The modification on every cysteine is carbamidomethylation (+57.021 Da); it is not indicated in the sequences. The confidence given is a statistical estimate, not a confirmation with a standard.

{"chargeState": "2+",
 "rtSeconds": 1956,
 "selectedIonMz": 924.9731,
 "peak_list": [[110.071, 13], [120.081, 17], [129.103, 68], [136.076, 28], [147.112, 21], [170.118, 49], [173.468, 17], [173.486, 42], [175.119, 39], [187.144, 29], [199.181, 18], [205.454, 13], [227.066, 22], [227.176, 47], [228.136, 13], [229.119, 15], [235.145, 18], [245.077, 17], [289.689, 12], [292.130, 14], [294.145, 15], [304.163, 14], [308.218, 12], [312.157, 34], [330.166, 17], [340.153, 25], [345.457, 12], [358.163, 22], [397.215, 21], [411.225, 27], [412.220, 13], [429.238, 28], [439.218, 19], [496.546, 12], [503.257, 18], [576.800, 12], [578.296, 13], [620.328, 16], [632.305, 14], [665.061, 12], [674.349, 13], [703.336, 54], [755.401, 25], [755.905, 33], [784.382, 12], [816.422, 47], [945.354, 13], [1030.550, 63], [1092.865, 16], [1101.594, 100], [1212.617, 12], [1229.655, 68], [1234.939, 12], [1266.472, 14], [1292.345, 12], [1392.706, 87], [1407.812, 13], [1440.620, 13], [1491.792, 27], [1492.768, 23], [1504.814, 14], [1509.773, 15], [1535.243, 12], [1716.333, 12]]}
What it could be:
1. EDLVYQAK(+86.04)LAEQAER	90%
Molecular formula: C80H129N21O29
Precursor mass error: +2.8 ppm
Bond coverage: 12 of 14
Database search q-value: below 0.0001
Protein match: 14-3-3 protein epsilon (Ywhae, P62259)
Residues: 5-19
Taxon: Mus musculus
Marked peaks:
  1101.59 y9
  1392.71 y11
  1229.66 y10
  1030.55 y8
  703.34 y6
  816.42 y7
  175.12 y1
  136.08 immonium Y
  1491.79 y12
  340.15 b3-18
  358.16 b3
  227.07 b2-18
  439.22 b4-18
  503.26 y4
  330.17 a3
  245.08 b2
  229.12 internal-DL
  304.16 y2
  632.31 y5
  292.13 internal-YQ
  1212.62 y10-17

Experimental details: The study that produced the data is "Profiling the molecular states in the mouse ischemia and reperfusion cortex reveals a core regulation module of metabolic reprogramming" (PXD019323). Organism of origin: Mus musculus. Peptides were generated by digestion with trypsin. Instrument: Q Exactive Plus; fragmentation: HCD.